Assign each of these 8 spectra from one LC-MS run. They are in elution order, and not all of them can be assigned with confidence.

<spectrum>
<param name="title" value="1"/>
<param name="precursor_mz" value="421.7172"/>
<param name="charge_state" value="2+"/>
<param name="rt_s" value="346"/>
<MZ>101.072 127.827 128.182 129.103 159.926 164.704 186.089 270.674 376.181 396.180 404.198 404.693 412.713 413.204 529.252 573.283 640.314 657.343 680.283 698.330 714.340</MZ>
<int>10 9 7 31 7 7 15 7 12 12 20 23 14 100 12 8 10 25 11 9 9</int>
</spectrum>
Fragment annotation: none made
Putative peptide: unidentified

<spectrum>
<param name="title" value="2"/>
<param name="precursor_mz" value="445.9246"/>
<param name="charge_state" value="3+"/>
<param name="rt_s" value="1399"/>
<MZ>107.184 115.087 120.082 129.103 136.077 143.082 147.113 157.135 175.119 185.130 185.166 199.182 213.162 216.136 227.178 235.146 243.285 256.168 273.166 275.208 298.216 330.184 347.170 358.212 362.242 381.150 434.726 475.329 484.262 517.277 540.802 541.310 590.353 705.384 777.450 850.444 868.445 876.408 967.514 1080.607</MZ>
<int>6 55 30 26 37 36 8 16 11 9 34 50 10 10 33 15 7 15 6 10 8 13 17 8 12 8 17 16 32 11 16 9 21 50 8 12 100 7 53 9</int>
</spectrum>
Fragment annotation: none made
Putative peptide: no reliable match

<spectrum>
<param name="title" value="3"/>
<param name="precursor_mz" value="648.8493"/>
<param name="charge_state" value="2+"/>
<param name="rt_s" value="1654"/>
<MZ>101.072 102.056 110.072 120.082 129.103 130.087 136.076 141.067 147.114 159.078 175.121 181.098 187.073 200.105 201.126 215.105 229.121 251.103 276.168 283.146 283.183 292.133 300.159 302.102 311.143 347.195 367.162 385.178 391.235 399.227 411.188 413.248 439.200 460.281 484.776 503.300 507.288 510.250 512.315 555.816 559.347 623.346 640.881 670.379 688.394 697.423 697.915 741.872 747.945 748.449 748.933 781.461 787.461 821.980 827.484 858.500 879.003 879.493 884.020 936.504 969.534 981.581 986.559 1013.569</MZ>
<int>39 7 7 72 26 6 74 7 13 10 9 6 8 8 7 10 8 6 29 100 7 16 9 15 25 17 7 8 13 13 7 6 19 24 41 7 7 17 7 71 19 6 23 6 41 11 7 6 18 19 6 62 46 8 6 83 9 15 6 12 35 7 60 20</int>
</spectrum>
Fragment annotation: none made
Putative peptide: not identified

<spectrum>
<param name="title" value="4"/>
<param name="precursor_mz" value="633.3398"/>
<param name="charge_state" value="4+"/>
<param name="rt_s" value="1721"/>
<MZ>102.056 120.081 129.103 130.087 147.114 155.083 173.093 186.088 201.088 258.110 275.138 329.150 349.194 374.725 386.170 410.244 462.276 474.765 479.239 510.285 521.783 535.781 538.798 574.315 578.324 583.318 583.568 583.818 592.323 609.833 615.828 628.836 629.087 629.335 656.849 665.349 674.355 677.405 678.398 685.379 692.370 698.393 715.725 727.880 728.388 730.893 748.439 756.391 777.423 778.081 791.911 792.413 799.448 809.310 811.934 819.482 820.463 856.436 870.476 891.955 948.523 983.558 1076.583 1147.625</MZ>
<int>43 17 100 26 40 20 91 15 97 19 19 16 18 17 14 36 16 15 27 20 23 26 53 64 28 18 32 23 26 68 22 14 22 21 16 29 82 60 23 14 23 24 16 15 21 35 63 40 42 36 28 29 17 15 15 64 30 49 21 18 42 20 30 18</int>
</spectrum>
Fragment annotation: none made
Putative peptide: no reliable match

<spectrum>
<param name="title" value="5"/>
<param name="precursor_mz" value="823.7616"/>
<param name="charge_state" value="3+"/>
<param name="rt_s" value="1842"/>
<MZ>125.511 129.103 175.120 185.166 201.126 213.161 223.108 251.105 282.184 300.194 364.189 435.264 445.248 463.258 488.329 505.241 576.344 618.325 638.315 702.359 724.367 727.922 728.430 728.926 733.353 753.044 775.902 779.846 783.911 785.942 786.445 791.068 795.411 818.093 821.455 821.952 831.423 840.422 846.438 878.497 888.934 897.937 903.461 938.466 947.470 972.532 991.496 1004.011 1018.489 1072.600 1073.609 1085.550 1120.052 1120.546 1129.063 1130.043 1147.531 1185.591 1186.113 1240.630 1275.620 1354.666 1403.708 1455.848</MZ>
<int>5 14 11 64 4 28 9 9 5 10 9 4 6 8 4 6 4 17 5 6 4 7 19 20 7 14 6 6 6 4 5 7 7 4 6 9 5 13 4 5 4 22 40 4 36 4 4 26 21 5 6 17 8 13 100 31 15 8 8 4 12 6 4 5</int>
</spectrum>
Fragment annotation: none made
Putative peptide: unidentified
Part of the spectrum fits: VISYLVDEFKKENGIDLSQDR, charge 3, m/z 823.44; its peaks: y1 175.120; b2 213.161; b3 300.194; b4 463.258; b5 576.344; y5 618.325; y6 733.353; y7 846.438

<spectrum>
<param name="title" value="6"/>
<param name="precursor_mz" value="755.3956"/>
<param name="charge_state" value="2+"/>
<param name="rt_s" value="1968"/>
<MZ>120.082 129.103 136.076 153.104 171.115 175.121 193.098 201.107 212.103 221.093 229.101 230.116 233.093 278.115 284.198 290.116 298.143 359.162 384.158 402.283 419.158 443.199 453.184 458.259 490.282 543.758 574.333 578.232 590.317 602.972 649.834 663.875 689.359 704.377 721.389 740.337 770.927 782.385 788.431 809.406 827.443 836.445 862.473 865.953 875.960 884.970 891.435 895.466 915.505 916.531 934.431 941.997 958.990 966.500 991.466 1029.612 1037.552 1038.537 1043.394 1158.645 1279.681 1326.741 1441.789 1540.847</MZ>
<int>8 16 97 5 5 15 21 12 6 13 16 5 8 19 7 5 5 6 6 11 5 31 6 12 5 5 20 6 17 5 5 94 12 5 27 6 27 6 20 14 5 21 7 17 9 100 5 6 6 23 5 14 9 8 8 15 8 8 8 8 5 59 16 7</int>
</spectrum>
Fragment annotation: none made
Putative peptide: no reliable match

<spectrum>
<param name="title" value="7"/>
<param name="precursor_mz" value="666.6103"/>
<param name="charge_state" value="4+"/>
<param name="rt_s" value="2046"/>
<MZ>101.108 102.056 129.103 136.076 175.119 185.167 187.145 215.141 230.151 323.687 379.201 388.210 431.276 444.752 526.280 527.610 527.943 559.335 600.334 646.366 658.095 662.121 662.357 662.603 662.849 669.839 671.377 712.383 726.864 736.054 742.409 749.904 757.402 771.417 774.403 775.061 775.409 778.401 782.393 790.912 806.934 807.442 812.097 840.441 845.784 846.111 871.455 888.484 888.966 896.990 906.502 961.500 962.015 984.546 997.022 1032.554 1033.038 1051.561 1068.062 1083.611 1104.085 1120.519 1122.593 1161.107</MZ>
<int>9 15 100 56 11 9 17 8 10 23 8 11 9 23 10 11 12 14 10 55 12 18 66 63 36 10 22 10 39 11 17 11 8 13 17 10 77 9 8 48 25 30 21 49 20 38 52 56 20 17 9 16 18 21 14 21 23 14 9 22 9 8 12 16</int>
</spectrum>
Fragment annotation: none made
Putative peptide: no peptide assigned

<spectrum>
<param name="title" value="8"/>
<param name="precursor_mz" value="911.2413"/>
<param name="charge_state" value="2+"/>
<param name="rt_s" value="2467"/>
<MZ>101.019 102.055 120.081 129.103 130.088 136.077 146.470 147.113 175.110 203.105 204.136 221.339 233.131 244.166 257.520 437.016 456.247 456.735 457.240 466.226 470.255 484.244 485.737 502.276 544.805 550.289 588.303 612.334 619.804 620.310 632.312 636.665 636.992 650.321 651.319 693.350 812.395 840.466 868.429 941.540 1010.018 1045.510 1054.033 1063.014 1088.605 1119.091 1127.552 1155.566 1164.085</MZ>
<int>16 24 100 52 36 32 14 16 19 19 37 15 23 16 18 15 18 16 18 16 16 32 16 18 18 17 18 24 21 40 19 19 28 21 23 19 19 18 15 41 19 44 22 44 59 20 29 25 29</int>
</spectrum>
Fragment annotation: none made
Putative peptide: no reliable match

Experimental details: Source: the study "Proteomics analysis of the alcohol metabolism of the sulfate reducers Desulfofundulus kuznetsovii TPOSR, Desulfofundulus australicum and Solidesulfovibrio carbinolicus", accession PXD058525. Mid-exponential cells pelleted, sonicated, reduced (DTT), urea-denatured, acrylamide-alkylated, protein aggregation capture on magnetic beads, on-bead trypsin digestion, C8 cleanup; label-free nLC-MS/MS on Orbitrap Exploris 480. Recorded for this sample: material: cells; genotype: wild type; treatment: electron donor: ethanol; dose: 20 mM; medium: sulfate basal medium with cobalt and vitamin B12; time: mid-exponential phase. Protease: trypsin. The fragmentation method was HCD, and the measurements were made on Orbitrap Exploris 480.